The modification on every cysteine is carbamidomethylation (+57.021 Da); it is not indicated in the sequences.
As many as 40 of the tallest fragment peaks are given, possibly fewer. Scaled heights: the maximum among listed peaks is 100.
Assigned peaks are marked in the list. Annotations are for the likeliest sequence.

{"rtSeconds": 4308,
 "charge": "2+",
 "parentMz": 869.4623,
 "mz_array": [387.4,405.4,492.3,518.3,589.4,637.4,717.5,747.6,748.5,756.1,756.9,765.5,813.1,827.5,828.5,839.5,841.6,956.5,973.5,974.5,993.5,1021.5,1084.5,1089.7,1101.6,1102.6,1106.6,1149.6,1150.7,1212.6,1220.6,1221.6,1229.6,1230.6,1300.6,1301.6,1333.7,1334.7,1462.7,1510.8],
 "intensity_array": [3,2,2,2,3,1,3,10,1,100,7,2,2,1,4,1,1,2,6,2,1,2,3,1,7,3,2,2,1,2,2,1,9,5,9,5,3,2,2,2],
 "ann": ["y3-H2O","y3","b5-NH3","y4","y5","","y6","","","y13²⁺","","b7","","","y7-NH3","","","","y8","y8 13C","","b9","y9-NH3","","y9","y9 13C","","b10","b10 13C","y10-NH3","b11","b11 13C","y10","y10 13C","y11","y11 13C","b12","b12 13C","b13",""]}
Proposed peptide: LNPLAQQQQQALEEK (confidence 0.99)
Mods: none; Theoretical neutral mass: 1736.9057 Da; Cleavages seen: 10 of 14; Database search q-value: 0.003; Source protein: Interference hedgehog (ihog, Q9VM64); Protein positions: 776-790; Taxon: Drosophila melanogaster; Peptide ends: one end was not made by the enzyme; Residues whose order the peaks leave open: L1-N2, P3-L4, E14-K15

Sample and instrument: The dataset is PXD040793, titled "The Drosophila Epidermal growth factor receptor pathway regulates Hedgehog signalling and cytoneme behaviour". The biological source of the sample is Drosophila melanogaster. Digest: trypsin. Fragmentation was carried out by CID, with LTQ Orbitrap Velos as the instrument. Fragment m/z values are accurate only to about 0.5.